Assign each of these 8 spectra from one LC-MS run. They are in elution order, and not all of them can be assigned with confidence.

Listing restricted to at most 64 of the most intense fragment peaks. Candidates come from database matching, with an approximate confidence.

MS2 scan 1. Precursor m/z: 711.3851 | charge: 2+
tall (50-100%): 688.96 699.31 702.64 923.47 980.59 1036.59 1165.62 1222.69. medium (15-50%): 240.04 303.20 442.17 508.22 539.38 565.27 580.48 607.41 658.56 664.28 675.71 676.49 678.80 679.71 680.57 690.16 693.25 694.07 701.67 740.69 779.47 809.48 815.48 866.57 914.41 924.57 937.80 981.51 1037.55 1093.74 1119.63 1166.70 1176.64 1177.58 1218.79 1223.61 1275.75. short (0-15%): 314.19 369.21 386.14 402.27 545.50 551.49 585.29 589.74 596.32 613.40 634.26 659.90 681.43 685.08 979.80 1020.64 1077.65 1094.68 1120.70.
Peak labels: b3-NH3 = 369.21, b3 = 386.14, y4 = 508.22, a5 = 585.29, b5-NH3 = 596.32, y5 = 607.41, b5 = 613.40, precursor-H2O 2+ = 702.64, y7 = 809.48, b7 = 815.48, b8 = 914.41, y8 = 923.47, y8 isotope = 924.57, y9 = 1036.59, y9 isotope = 1037.55, b9 = 1077.65, y10 = 1165.62, y10 isotope = 1166.70, b10 = 1176.64, b10 isotope = 1177.58, b11 = 1275.75
Candidates, best first:
  AK(+57.02)ELNSDVYVVK - possible, 50%
  (+57.02)-AKELNSDVYVVK - unlikely, 15%
  AKE(+57.02)LNSDVYVVK - unlikely, 10%
Positional isomers that this scan does not fully resolve.
Observed mass: 1420.756 Da

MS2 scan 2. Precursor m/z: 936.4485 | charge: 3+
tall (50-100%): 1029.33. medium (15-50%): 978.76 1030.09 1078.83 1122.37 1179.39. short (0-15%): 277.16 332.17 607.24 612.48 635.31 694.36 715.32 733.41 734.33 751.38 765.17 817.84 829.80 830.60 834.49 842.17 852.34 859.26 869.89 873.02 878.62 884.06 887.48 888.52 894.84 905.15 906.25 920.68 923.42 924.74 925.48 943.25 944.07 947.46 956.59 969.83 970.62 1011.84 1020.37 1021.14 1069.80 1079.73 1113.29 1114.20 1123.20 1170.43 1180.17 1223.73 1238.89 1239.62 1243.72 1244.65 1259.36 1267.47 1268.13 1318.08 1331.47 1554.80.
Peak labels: y2 = 332.17, y10 2+ = 612.48, b6-NH3 = 635.31, b7-H2O = 733.41, b7 = 751.38, b8 = 852.34, b9 = 923.42, y17 2+ = 943.25, y18 2+ = 978.76, b10 = 1020.37, y19 2+ = 1029.33, y20 2+ = 1078.83, y21 2+ = 1122.37, y22 2+ = 1179.39, y10 = 1223.73, b24 2+ = 1238.89, y23 2+ = 1243.72
Candidates, best first:
  SSFENSVTAPAGNQGHGLDKSEFDK(+57.02)K - possible, 45%
  SSFENSVTAPAGNQGHGLDK(+57.02)SEFDKK - unlikely, 10%
  SSFENSVTAPAGNQGHGLDKSE(+57.02)FDKK - unlikely, 5%
  SSFENSVTAPAGNQGHGLDKSEFD(+57.02)KK - unlikely, 5%
Positional isomers that this scan does not fully resolve.
Observed mass: 2806.324 Da

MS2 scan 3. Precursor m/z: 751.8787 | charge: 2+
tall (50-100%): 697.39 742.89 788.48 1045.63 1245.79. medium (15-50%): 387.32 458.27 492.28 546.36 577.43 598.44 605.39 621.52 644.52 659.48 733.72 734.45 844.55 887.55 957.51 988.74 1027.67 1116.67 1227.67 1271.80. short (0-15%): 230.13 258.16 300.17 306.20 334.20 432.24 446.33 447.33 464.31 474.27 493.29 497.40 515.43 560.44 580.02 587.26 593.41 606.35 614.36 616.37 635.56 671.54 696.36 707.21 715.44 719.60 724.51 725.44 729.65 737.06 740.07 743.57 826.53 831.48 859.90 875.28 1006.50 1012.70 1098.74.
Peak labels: a2 = 230.13, b2 = 258.16, b3 = 387.32, y4 = 432.24, b4 = 458.27, b5-H2O = 497.40, b5 = 515.43, y5 = 546.36, b6-H2O = 598.44, b6 = 616.37, y6 = 659.48, b7-H2O = 697.39, b7 = 715.44, precursor-H2O 2+ = 742.89, y7 = 788.48, b8-H2O = 826.53, b8 = 844.55, y8 = 887.55, b9 = 957.51, y9 = 988.74, y10 = 1045.63, y11 = 1116.67, y12-H2O = 1227.67, y12 = 1245.79, b12 = 1271.80
Candidates, best first:
  (+57.02)-SIEAGTVEINEAGR - likely, 65%
Observed mass: 1501.743 Da

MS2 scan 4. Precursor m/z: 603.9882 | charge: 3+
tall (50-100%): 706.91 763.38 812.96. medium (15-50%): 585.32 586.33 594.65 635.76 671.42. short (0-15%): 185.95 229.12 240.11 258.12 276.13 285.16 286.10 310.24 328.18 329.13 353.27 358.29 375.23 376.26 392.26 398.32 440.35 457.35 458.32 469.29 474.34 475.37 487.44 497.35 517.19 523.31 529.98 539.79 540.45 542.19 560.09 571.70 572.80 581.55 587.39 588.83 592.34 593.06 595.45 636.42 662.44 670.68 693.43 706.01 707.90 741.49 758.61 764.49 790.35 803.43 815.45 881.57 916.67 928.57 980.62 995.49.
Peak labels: b2 = 185.95, y2-H2O = 276.13, b3 = 285.16, b4 = 398.32, b5 = 469.29, b6-NH3 = 523.31, b6 = 540.45, y16 3+ = 585.32, y11 2+ = 635.76, y12 2+ = 671.42, y13 2+ = 706.91, y14 2+ = 763.38, y15 2+ = 812.96, y6 = 815.45, b11 = 995.49
Candidates, best first:
  GQVLAAPGSITPH(+57.02)TEFK - possible, 45%
  GQVLAAPGSITPHTE(+57.02)FK - unlikely, 30%
Positional isomers that this scan does not fully resolve.
Observed mass: 1808.943 Da

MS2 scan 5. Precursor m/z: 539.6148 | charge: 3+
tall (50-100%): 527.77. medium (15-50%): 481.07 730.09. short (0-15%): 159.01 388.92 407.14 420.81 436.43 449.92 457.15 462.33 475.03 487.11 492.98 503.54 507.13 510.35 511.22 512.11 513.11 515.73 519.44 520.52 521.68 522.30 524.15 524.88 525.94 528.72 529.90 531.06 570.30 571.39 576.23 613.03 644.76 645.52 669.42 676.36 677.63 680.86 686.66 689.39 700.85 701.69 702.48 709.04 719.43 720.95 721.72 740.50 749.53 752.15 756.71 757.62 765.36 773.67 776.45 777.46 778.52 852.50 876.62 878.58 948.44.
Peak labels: y7 2+ = 449.92, y3 = 457.15, y12-H2O 3+ = 481.07, b10 2+ = 524.15, y4 = 570.30, y4 isotope = 571.39, y10 2+ = 613.03, y5 = 669.42, y12 2+ = 730.09, y13 2+ = 773.67
Candidates, best first:
  ASSFKPTN(+0.98)NVIYFK - possible, 55%
  ASSFKPTNN(+0.98)VIYFK - possible, 45%
Positional isomers that this scan does not fully resolve.
Protein: Putative phosphoesterase NWMN_0885 (NWMN_0885, A6QFM5); Observed mass: 1615.823 Da

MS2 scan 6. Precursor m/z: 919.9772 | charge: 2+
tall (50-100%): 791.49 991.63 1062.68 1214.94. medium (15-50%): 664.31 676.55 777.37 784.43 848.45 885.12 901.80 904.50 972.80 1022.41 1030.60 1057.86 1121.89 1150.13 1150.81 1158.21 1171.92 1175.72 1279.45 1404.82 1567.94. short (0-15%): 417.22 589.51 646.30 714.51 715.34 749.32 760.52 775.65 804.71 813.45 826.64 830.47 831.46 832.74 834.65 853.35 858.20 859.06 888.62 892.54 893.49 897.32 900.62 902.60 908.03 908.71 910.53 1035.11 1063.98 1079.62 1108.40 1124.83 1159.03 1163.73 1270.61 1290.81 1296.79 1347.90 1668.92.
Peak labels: b3-H2O = 417.22, y5 = 589.51, b6-H2O = 646.30, b6 = 664.31, y6 = 676.55, a7 = 749.32, y15-H2O 2+ = 775.65, b7 = 777.37, y15 2+ = 784.43, y7 = 791.49, b8-H2O = 830.47, b8-NH3 = 831.46, b8 = 848.45, y8 = 904.50, y9 = 991.63, b10-H2O = 1030.60, y10 = 1062.68, b11 = 1163.73, y11 = 1175.72, y12 = 1290.81, y13 = 1347.90, y14 = 1404.82, y15 = 1567.94, y16 = 1668.92
Candidates, best first:
  (+57.02)-ITYGGDLASIDSSLLTR - likely, 70%
Observed mass: 1837.940 Da

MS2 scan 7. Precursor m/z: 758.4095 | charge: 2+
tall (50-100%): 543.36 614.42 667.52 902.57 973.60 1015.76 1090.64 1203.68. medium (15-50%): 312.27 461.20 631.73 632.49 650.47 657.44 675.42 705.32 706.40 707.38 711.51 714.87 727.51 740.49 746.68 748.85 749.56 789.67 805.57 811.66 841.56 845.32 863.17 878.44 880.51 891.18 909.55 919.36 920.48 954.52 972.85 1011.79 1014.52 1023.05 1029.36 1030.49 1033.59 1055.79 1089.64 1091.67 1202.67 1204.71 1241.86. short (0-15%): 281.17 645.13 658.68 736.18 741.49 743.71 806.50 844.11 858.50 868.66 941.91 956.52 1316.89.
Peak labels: b4 = 461.20, y5 = 543.36, y6 = 614.42, b6-H2O = 657.44, b6 = 675.42, y7 = 727.51, precursor-H2O 2+ = 749.56, y8 = 841.56, b8 = 902.57, y9 = 954.52, b9-NH3 = 956.52, b9 = 973.60, y10 = 1055.79, y12 = 1241.86
Candidates, best first:
  (+26.02)-TFGETLNIAPIDAK - likely, 70%
Observed mass: 1514.804 Da

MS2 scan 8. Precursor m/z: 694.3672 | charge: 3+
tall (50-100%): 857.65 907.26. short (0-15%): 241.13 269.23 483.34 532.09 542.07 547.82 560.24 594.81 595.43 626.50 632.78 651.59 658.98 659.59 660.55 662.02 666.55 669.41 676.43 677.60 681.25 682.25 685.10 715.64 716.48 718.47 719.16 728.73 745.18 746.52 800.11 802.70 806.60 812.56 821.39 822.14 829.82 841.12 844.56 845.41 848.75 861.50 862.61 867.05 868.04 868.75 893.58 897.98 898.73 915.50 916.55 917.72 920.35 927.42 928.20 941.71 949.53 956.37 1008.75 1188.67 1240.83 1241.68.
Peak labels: b2 = 269.23, b4 = 483.34, y11 2+ = 626.50, y12 2+ = 662.02, y13 2+ = 718.47, y7 = 746.52, y14 2+ = 800.11, y15 2+ = 857.65, b15 2+ = 868.04, y8 = 893.58, y16 2+ = 907.26, b8-H2O = 927.42, y9 = 1008.75, b10 = 1188.67
Candidates, best first:
  (+26.02)-ELVDYLADKDFSVNVISK - probable, 85%
Bond coverage: 10 of 17; Protein: Glucose-6-phosphate isomerase (pgi, A6QFH3); Observed mass: 2080.080 Da

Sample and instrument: The sample derives from Staphylococcus aureus subsp. aureus str. Newman. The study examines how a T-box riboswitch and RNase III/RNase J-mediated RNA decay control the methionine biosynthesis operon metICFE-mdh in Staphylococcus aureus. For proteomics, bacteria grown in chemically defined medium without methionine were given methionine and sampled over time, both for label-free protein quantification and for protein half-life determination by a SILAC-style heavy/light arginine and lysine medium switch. The sample: strain: Newman; material: cells; medium: chemically defined medium without methionine; treatment: methionine addition after methionine deprivation; dose: 10 mM methionine; time: 240 min after methionine addition; method: Orbitrap Elite, label-free. The sample was digested using trypsin. Fragmentation was done with CID. Fragment tolerance: 0.5 m/z.